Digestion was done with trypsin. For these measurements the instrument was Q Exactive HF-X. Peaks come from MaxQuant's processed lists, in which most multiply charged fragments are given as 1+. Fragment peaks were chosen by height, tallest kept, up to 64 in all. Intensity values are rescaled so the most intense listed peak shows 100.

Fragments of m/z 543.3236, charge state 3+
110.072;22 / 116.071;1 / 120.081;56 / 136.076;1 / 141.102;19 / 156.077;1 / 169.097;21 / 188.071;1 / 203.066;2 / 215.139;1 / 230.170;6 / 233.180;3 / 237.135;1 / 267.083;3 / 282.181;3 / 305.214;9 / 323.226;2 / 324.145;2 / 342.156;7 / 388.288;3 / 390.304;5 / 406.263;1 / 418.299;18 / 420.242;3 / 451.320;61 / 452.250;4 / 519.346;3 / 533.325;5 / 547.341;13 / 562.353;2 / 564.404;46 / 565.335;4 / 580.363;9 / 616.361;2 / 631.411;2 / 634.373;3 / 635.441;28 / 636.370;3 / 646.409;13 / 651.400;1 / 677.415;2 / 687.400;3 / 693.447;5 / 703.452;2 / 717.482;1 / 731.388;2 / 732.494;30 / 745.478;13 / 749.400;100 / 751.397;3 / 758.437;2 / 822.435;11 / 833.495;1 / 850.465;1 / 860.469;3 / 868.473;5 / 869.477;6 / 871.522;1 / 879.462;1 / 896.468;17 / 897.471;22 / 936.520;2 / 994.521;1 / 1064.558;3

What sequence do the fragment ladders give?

With m/z 543.3236 and charge 3+, the precursor has a neutral mass of 1626.949 Da.

y series, reading in from the C-terminus, initial value water plus a proton (19.018):
y1 451.320: +432.302 = K(+304.21)
y2 564.404: +113.084 = L/I
y3 635.441: +71.037 = A
y4 732.494: +97.053 = P
Spacing between the final y ion and MH+: 895.46 = an unassigned stretch

b ions, from the N-terminus, starting at a proton (1.007):
b1 418.299: +417.292 = L/I with the terminal +304.21
b2 547.341: +129.042 = E
b3 634.373: +87.032 = S
b4 749.400: +115.027 = D
b5 896.468: +147.068 = F
b7 1064.558: +168.090 = a gap that fits A + P (order open)
From the end of the b ladder to the whole peptide (MH+, less water): 545.39 = a gap that fits K(+304.21) + L/I (order open)

The matching peptide is (+304.21)-IESDFPALK(+304.21); 1626.948 Da is its calculated mass. Caveat: nothing in these steps tells L from I.

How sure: almost certain
Labelled peaks: [(451.320, "y1 +K(+304.21)"), (564.404, "y2 +L"), (635.441, "y3 +A"), (732.494, "y4 +P"), (418.299, "b1 +(+304.21)-I"), (547.341, "b2 +E"), (634.373, "b3 +S"), (749.400, "b4 +D"), (896.468, "b5 +F"), (1064.558, "b7 +PA"), (616.361, "b3-H2O"), (731.388, "b4-H2O"), (390.304, "a1"), (519.346, "a2"), (868.473, "a5"), (141.102, "PA-CO internal"), (169.097, "PA internal"), (203.066, "SD internal"), (282.181, "PAL internal"), (120.081, "immonium F"), (305.214, "intact tag")]